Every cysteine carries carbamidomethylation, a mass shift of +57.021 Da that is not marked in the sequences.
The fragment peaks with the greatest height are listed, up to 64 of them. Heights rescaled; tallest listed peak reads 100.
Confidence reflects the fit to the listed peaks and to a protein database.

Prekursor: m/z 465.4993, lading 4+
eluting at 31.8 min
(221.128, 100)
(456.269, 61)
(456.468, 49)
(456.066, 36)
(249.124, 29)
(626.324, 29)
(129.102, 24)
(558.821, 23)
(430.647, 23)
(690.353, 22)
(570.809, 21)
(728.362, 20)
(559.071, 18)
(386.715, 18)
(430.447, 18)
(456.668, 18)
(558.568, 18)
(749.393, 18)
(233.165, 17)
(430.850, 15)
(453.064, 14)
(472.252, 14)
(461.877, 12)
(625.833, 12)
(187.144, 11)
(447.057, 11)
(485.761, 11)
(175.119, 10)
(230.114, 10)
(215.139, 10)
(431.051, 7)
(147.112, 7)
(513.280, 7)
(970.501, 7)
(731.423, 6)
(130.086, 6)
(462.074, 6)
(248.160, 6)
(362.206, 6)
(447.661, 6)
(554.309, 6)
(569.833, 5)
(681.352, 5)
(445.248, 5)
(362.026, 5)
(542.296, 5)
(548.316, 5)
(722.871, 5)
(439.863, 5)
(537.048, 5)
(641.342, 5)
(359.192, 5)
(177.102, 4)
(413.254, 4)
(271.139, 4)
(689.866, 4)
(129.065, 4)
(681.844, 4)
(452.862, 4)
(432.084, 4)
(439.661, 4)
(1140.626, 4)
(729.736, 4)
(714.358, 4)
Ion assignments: y1 = 147.112, y2 = 248.160, y4 = 513.280, y5 = 641.342, y6 = 728.362, y7 = 970.501, y7 2+ = 485.761, y8 2+ = 542.296, y9 = 1140.626, y9 2+ = 570.809, y12 2+ = 749.393, b2 = 249.124, b3 = 362.206, y1-H2O = 129.102, y1-NH3 = 130.086, y3-NH3 = 359.192, y10-H2O 2+ = 625.833, y10-NH3 2+ = 626.324, y11-H2O 2+ = 689.866, y11-NH3 2+ = 690.353, b4-H2O = 445.248, a2 = 221.128
Possible identities:
1. TFITQQGIK[GG]SQHQTK (confident, 99%)
Modifications: a diglycine remnant of ubiquitin on K9
Formula: C80H131N25O26
Monoisotopic mass: 1857.9697 Da
Precursor mass error: -0.9 ppm
Matched intensity: 40%
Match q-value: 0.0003
Species: Mus musculus
Order not fixed by the main ion series: T1-F2, T4-Q6, H12-Q13

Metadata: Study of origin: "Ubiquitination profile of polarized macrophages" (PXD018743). The material is from Mus musculus. Sample conditions: material: macrophages; treatment: interleukin-4; extract: K-ε-GG ubiquitin remnant peptide enrichment. The peptides come from proteins digested with trypsin. The peptide ions were fragmented by HCD; the mass spectrometer was Q Exactive.